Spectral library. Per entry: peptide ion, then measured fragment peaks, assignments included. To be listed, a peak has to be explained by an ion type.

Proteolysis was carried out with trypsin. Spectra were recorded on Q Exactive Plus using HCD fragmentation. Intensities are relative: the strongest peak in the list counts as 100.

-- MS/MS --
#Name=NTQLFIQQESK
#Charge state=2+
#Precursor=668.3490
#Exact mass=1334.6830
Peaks
(120.081 100)(imm. F) (101.071 69)(imm. Q) (879.455 60)(y7) (129.102 59)(y1-H2O)
(147.112 46)(y1) (732.385 35)(y6) (992.538 35)(y8) (188.102 27)(a2)
(344.156 26)(b3) (130.086 26)(y1-NH3) (619.301 26)(y5) (216.098 24)(b2)
(602.276 20)(y5-NH3) (234.145 20)(y2) (326.144 18)(b3-H2O) (491.245 16)(y4)
(230.113 15)(internal TQ) (474.220 13)(y4-NH3) (601.292 13)(y5-H2O) (363.187 12)(y3)
(102.055 12)(imm. E) (327.129 11)(b3-NH3) (242.149 11)(internal QL) (198.086 11)(b2-H2O)
(1120.598 10)(y9) (214.155 9)(internal QL-CO)
Match confidence: near certain, 99%

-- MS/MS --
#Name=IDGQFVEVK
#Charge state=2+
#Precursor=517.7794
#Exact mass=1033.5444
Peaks
(86.097 100)(imm. L/I) (147.112 21)(y1) (921.463 18)(y8) (129.102 17)(y1-H2O)
(72.081 10)(imm. V) (84.081 9)(imm. K-NH3) (130.086 8)(y1-NH3) (246.180 7)(y2)
(806.437 6)(y7) (120.081 6)(imm. F) (229.117 5)(b2) (301.113 5)(internal DGQ)
(201.123 4)(a2) (375.223 4)(y3) (357.213 4)(y3-H2O) (448.181 4)(internal DGQF)
(474.290 4)(y4) (102.055 3)(imm. E) (84.045 3)(imm. E-H2O) (376.184 2)(internal FVE)
(904.443 2)(y8-NH3) (247.144 2)(internal FV) (101.071 2)(imm. Q) (903.457 1)(y8-H2O)
(732.395 1)(y6-NH3) (333.155 1)(internal GQF) (186.087 1)(internal GQ) (101.108 1)(imm. K)
(749.413 1)(y6)
Match confidence: near certain, 99%

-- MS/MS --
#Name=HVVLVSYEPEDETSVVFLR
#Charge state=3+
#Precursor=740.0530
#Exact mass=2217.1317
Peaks
(1291.649 100)(y11) (1065.554 97)(y9) (927.490 76)(b8) (821.492 73)(y7)
(175.118 58)(y1) (534.342 54)(y4) (646.325 51)(y11++) (342.128 51)(internal PED)
(548.354 50)(b5) (617.378 49)(b6-H2O) (449.288 48)(b4) (720.446 48)(y6)
(950.531 46)(y8) (1194.594 42)(y10) (237.137 40)(b2) (435.270 38)(y3)
(336.201 34)(b3) (798.451 30)(b7) (635.396 29)(b6) (209.140 28)(a2)
(780.439 27)(b7-H2O) (633.414 27)(y5)
Match confidence: near certain, 99%